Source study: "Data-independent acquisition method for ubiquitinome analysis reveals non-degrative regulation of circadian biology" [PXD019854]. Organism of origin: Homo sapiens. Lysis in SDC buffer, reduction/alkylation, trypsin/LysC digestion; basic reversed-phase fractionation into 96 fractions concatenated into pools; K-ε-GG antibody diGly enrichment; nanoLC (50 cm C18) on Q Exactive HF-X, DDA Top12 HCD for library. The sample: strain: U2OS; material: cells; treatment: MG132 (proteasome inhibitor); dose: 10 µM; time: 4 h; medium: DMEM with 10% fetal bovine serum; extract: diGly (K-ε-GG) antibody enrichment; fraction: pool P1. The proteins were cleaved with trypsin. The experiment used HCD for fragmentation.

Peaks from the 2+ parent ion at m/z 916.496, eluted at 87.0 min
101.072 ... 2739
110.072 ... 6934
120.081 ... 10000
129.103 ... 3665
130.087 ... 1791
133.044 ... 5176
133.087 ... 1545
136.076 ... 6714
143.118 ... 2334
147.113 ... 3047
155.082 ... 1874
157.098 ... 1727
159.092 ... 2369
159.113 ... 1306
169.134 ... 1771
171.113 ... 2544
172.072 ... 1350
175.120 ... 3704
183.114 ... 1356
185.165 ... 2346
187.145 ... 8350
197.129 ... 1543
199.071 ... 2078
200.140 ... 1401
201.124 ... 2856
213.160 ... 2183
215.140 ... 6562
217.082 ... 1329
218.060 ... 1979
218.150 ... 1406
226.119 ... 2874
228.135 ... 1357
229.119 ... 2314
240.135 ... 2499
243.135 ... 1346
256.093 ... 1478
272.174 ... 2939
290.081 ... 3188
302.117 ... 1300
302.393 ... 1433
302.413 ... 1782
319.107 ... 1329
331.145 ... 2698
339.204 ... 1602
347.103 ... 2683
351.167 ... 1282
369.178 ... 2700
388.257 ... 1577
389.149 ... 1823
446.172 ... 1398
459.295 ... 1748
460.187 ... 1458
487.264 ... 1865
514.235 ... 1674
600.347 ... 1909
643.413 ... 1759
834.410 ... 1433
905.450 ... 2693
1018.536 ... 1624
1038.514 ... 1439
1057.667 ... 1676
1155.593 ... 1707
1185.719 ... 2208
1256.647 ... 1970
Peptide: GNM[+15.9949]TQVQTTLVALAGLAK, probability 80%
Assignments: 147.113 = y1; 218.150 = y2; 388.257 = y4; 459.295 = y5; 643.413 = y7; 1057.667 = y11; 1185.719 = y12; 172.072 = b2; 319.107 = b3; 129.103 = y1-H2O; 130.087 = y1-NH3; 200.140 = y2-H2O; 201.124 = y2-NH3; 101.072 = immonium Q